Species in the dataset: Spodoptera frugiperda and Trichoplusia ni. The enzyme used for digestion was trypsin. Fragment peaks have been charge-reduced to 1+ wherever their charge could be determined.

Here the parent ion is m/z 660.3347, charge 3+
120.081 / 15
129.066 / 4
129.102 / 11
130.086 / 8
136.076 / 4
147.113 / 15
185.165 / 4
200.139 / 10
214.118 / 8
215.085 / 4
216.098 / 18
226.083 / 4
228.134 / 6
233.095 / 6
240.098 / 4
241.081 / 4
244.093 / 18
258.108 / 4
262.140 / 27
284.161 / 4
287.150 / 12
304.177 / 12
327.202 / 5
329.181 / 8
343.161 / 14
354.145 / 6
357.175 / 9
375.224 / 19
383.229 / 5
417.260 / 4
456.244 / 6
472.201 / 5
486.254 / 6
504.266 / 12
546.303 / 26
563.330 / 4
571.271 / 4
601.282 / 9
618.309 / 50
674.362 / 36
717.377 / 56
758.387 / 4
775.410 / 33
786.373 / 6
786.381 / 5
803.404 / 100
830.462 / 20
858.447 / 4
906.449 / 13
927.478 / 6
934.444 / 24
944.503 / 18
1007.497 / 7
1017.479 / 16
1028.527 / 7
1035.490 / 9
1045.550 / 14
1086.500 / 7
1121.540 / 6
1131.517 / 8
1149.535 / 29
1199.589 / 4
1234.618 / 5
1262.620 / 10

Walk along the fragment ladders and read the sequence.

Precursor m/z 660.3347, charge 3+, neutral mass 1977.982 Da.

y ions, from the C-terminus, starting at water plus a proton (19.018):
y1 147.113: +128.095 = K
y2 262.140: +115.027 = D
y3 375.224: +113.084 = L/I
y4 504.266: +129.042 = E
y5 618.309: +114.043 = N
y6 717.377: +99.068 = V
y7 830.462: +113.085 = L/I
y8 944.503: +114.041 = N
y9 1045.550: +101.047 = T
Delta mass, final y ion to intact peptide (MH+): 933.44 = an unread stretch

b ions: N-terminus first, starting mass one proton (1.007):
b2 304.177: +303.170 = a gap, perhaps F + R
b3 417.260: +113.083 = L/I
b4 546.303: +129.043 = E
b5 674.362: +128.059 = Q
b6 803.404: +129.042 = E
b7 934.444: +131.040 = M
b8 1035.490: +101.046 = T
b9 1149.535: +114.045 = N
b10 1262.620: +113.085 = L/I

These steps get as far as [gap 303.170]LEQEMTNLVNELDK, leaving the gaps open. Mass does not tell L from I, so L stands for either.

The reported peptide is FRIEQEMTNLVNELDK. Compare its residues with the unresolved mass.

303.170 Da is FR, whose residues add up to 303.170.
Its calculated mass is 1977.983 Da, and the precursor gives 1977.982.

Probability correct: 99%
Peak labels: 120.081 immonium F | 129.102 y1-H2O | 130.086 y1-NH3 | 147.113 y1 | 200.139 internal-NL-CO | 214.118 internal-VN | 215.085 internal-MT-H2O | 216.098 internal-TN | 226.083 internal-NE-H2O | 228.134 internal-NL | 233.095 internal-MT | 240.098 internal-EQ-H2O | 244.093 internal-NE | 258.108 internal-EQ | 262.140 y2 | 287.150 b2-NH3 | 304.177 b2 | 327.202 internal-NLV | 329.181 internal-TNL | 343.161 internal-VNE | 357.175 internal-NEL | 375.224 y3 | 417.260 b3 | 456.244 internal-LVNE | 472.201 internal-NELD | 486.254 y4-H2O | 504.266 y4 | 546.303 b4 | 601.282 y5-NH3 | 618.309 y5 | 674.362 b5 | 717.377 y6 | 775.410 a6 | 786.381 b6-NH3 | 803.404 b6 | 830.462 y7 | 906.449 a7 | 927.478 y8-NH3 | 934.444 b7 | 944.503 y8 | 1007.497 a8 | 1017.479 b8-H2O | 1028.527 y9-NH3 | 1035.490 b8 | 1045.550 y9 | 1121.540 a9 | 1131.517 b9-H2O | 1149.535 b9 | 1234.618 a10 | 1262.620 b10